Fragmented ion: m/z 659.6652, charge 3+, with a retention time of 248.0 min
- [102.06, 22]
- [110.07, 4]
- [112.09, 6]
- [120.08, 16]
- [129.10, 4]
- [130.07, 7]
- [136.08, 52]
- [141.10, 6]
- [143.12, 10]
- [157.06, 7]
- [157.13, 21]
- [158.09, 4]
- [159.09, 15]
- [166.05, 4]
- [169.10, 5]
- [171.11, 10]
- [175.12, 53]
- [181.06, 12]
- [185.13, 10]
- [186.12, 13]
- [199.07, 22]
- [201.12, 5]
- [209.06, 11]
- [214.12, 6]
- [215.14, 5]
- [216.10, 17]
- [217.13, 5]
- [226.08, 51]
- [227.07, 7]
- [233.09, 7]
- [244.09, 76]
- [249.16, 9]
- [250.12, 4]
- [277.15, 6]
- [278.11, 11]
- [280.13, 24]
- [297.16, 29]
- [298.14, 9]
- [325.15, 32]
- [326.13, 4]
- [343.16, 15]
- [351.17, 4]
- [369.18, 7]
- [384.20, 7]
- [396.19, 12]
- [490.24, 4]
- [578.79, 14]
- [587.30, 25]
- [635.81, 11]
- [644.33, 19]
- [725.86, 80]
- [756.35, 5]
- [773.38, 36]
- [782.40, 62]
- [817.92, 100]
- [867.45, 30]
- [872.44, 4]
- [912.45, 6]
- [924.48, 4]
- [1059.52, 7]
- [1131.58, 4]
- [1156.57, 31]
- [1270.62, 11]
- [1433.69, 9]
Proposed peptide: ENVAIYNPFRPWWER (confidence 0.99)
PTMs: none; Chemical formula: C94H129N25O23; Calculated monoisotopic mass: 1975.9693 Da; Matched intensity: 83%; Bonds covered: 10 of 14; Precursor neutral mass: 1975.974 Da
Peaks accounted for:
- [102.06, 22] "a1"
- [110.07, 4] "none"
- [112.09, 6] "imm(R-NH3)"
- [120.08, 16] "imm(F)"
- [129.10, 4] "none"
- [130.07, 7] "none"
- [136.08, 52] "imm(Y)"
- [141.10, 6] "none"
- [143.12, 10] "int. VA-CO"
- [157.06, 7] "none"
- [157.13, 21] "int. AI-CO"
- [158.09, 4] "y1-NH3"
- [159.09, 15] "imm(W)"
- [166.05, 4] "none"
- [169.10, 5] "none"
- [171.11, 10] "int. VA"
- [175.12, 53] "y1"
- [181.06, 12] "none"
- [185.13, 10] "int. AI"
- [186.12, 13] "int. NV-CO"
- [199.07, 22] "none"
- [201.12, 5] "none"
- [209.06, 11] "none"
- [214.12, 6] "int. NV"
- [215.14, 5] "none"
- [216.10, 17] "a2"
- [217.13, 5] "none"
- [226.08, 51] "b2-H2O"
- [227.07, 7] "b2-NH3"
- [233.09, 7] "none"
- [244.09, 76] "b2"
- [249.16, 9] "int. IY-CO"
- [250.12, 4] "int. YN-CO"
- [277.15, 6] "int. IY"
- [278.11, 11] "int. YN"
- [280.13, 24] "none"
- [297.16, 29] "none"
- [298.14, 9] "none"
- [325.15, 32] "b3-H2O"
- [326.13, 4] "none"
- [343.16, 15] "b3"
- [351.17, 4] "none"
- [369.18, 7] "none"
- [384.20, 7] "none"
- [396.19, 12] "b4-H2O"
- [490.24, 4] "y3"
- [578.79, 14] "y8-NH3^2"
- [587.30, 25] "y8^2"
- [635.81, 11] "y9-NH3^2"
- [644.33, 19] "y9^2"
- [725.86, 80] "y10^2"
- [756.35, 5] "y5-NH3"
- [773.38, 36] "y5"
- [782.40, 62] "y11^2"
- [817.92, 100] "y12^2"
- [867.45, 30] "y13^2"
- [872.44, 4] "none"
- [912.45, 6] "y6-NH3"
- [924.48, 4] "y14^2"
- [1059.52, 7] "y7-NH3"
- [1131.58, 4] "none"
- [1156.57, 31] "y8-NH3"
- [1270.62, 11] "y9-NH3"
- [1433.69, 9] "y10-NH3"

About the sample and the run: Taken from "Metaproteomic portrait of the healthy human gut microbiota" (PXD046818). Re-analysis of ten public label-free fecal metaproteomics datasets from healthy adults across several countries, aiming to define core and variable gut microbial functions and taxon contributions to metabolic pathways. Results are rank-based or averaged across datasets because preparation and analytical methods differ. Experimental condition: organism: human gut metagenome; material: feces; clinical group: healthy. Enzymatic digestion was performed using trypsin. Run on orbitrap, fragmented with HCD.